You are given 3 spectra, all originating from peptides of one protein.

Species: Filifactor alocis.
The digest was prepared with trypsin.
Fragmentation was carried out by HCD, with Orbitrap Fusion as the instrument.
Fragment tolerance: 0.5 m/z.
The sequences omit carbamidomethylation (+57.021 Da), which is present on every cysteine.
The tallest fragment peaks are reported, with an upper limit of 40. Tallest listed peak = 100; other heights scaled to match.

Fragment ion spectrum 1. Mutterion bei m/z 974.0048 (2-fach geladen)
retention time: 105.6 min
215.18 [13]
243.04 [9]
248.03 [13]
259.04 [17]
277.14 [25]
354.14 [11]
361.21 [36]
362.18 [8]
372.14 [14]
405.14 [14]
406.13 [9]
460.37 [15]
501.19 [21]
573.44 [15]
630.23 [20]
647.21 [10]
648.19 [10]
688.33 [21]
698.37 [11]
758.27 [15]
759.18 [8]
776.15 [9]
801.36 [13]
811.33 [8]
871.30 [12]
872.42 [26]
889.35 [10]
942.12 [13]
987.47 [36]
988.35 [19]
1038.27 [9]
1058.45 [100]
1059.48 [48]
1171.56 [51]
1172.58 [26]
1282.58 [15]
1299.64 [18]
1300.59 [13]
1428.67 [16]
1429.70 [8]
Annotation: 1058.45 [y10], 1171.56 [y11], 1059.48 [y10 M+1], 361.21 [y3], 987.47 [y9], 1172.58 [y11 M+1], 872.42 [y8], 501.19 [b4-H2O], 688.33 [y6], 630.23 [b5-H2O], 988.35 [y9 M+1], 1299.64 [y12], 1428.67 [y13], 460.37 [y4], 1282.58 [y12-NH3], 758.27 [b6-H2O], 573.44 [y5], 372.14 [b3], 248.03 [y2], 801.36 [y7], 1300.59 [y12 M+1], 215.18 [a2], 871.30 [b7-H2O], 354.14 [b3-H2O], 648.19 [b5], 889.35 [b7], 243.04 [b2], 776.15 [b6], 362.18 [y3 M+1], 1429.70 [y13 M+1]
Best candidate: ELEM[+15.9949]EQIADAIDLVLTK
ID confidence: 99%

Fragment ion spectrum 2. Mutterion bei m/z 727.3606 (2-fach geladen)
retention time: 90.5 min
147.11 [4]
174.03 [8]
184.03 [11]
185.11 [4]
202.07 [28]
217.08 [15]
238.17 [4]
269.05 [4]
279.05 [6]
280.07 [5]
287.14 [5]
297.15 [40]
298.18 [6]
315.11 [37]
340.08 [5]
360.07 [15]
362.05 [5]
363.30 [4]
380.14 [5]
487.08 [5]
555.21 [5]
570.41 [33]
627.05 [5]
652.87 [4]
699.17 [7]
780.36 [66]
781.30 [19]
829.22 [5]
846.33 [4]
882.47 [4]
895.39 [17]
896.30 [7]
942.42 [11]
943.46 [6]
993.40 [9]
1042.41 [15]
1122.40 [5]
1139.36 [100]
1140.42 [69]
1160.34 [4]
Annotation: 1139.36 [y9], 1140.42 [y9 M+1], 780.36 [y6], 297.15 [b3-H2O], 315.11 [b3], 570.41 [y9²⁺], 202.07 [b2], 781.30 [y6 M+1], 895.39 [y7], 1042.41 [y8], 184.03 [b2-H2O], 174.03 [a2], 896.30 [y7 M+1], 1122.40 [y9-NH3], 555.21 [y4], 287.14 [a3], 147.11 [y1], 882.47 [b8-NH3]
Best candidate: NSIPFDPQNFFK
ID confidence: 99%

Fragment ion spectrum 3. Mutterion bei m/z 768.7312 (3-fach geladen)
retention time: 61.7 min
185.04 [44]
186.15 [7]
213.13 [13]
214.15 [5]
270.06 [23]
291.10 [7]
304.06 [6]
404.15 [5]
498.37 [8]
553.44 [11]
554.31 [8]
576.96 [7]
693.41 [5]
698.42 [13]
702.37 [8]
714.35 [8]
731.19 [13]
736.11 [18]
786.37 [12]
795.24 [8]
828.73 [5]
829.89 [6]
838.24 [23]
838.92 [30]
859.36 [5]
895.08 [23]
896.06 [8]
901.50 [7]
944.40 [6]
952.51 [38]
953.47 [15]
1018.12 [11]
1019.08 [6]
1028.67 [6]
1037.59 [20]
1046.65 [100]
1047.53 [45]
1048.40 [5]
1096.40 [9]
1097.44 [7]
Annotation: 1046.65 [y21²⁺], 185.04 [a2], 952.51 [y19²⁺], 838.92 [y17²⁺], 895.08 [y18²⁺], 270.06 [b3], 1037.59 [y21-H2O²⁺], 213.13 [b2], 698.42 [b7-H2O or y21³⁺], 731.19 [y15²⁺], 1018.12 [y20²⁺], 1096.40 [y11], 702.37 [y14²⁺], 795.24 [y16²⁺], 714.35 [y7], 901.50 [b9], 1097.44 [y11 M+1], 291.10 [y3], 404.15 [y4], 693.41 [y14-H2O²⁺]
Best candidate: VLGMDLSQGGHLTHGSPVNISGK
ID confidence: 99%

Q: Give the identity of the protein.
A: Serine hydroxymethyltransferase (glyA, D6GS73).

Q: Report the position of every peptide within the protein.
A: VLGMDLSQGGHLTHGSPVNISGK (108-130), NSIPFDPQNFFK (337-348), ELEMEQIADAIDLVLTK (366-382).

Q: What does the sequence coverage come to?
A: 52 of 422 residues; coverage 12%.